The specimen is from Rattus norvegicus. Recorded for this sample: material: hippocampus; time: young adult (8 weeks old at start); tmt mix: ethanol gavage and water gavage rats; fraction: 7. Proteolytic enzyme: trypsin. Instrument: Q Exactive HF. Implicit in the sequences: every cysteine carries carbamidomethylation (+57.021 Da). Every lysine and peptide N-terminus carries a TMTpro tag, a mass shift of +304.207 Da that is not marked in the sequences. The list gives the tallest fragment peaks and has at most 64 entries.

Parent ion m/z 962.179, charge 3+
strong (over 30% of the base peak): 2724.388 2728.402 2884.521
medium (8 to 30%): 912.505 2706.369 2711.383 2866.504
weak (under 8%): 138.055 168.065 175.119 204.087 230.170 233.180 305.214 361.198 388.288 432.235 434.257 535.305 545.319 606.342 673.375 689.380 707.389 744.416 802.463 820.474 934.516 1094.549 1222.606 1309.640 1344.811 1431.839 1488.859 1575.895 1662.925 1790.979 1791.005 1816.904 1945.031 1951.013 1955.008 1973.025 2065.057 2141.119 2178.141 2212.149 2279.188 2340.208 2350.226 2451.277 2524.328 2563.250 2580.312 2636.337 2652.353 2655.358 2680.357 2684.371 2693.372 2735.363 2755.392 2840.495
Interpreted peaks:
175.119 → y1
361.198 → y2
432.235 → y3
545.319 → y4
673.375 → y5
744.416 → y6
912.505 → y8
1344.811 → y9
1431.839 → y10
1488.859 → y11
1575.895 → y12
1662.925 → y13
1790.979 → y14
1951.013 → y15
2065.057 → y16
2178.141 → y17
2279.188 → y18
2350.226 → y19
2451.277 → y20
434.257 → b1
535.305 → b2
606.342 → b3
707.389 → b4
820.474 → b5
934.516 → b6
1094.549 → b7
1222.606 → b8
1309.640 → b9
1973.025 → b13
2141.119 → b15
2212.149 → b16
2340.208 → b17
2524.328 → b19
689.380 → b4-H2O
802.463 → b5-H2O
1955.008 → b13-H2O
2693.372 → b20-NH3
1945.031 → a13
2884.521 → prec
305.214 → intact tag
Likeliest peptide: ETATLNCQSSGSKPAAQLAWR
Assignment confidence: confident
Also possible: none in contention
PTMs: only the fixed ones; Formula: C111[13C]14H204N32[15N]4O39S; Calculated monoisotopic mass: 2883.5158 Da; Explained intensity: 60%; Protein match: Cell adhesion molecule 3 (Cadm3, Q1WIM3); Residues: 144-164; Neutral mass: 2883.515 Da